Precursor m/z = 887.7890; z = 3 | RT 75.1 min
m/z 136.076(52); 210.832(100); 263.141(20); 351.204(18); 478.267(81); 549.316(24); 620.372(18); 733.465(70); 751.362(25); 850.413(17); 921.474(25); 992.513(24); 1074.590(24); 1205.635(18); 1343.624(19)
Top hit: PGPVVVALPEDMLTSYAAVSDAPAYK
Match confidence: 0.90
Modified residues: none
Formula: C121H189N27O38S
Theoretical neutral mass: 2660.3408 Da
Error: +1.7 ppm
Cleavages seen: 9 of 25
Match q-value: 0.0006
Taxon: Brucella abortus
Neutral mass: 2660.345 Da
Order taken from the database: P1-V4, V5-A7, P9-D11, L13-Y16, A18-V19, S20-A22, P23-K26
Ion assignments: immonium Y 136.076 | b4 351.204 | y4 478.267 | b7 620.372 | b8 733.465 | y7 751.362 | y9 921.474 | y10 992.513 | b11 1074.590 | b12 1205.635

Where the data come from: The sample was prepared from Brucella abortus. Recorded for this sample: strain: 104-M; material: cells. The digestion used trypsin. Spectra from Q Exactive.